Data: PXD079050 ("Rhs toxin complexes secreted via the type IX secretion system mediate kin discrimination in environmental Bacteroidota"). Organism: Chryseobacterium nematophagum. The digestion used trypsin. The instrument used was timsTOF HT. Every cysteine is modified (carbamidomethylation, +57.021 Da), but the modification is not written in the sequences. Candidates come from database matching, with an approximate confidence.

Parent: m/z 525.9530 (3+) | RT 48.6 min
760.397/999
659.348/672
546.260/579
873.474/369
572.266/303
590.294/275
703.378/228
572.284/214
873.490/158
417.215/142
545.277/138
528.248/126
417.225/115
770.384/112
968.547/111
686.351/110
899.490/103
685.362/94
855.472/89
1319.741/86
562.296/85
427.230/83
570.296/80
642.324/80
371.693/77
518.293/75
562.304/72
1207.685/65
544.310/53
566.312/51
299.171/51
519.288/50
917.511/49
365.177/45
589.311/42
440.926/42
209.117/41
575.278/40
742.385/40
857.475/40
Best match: QLANYLLTLEQNR (confidence 99%)
Mods: none
Elemental formula: C69H114N20O22
Calculated mass: 1574.8417 Da
Intensity explained: 75%
Bonds covered: 7 of 12
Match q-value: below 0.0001
Neutral mass: 1574.837 Da
Residues the ladder does not order: Q1-N4, Q11-R13
Peak labels:
209.12,y3++
299.17,int LAN
371.69,y6-H2O++
417.23,y3
427.23,b4
528.25,y4-H2O
546.26,y4
562.30,a5
566.31,y9-H2O++
572.28,b5-H2O
590.29,b5
642.32,y5-NH3
659.35,y5
685.36,b6-H2O
686.35,b6-NH3
703.38,b6
742.39,y6-H2O
760.40,y6
855.47,y7-H2O
873.47,y7
899.49,b8-H2O
917.51,b8
968.55,y8-H2O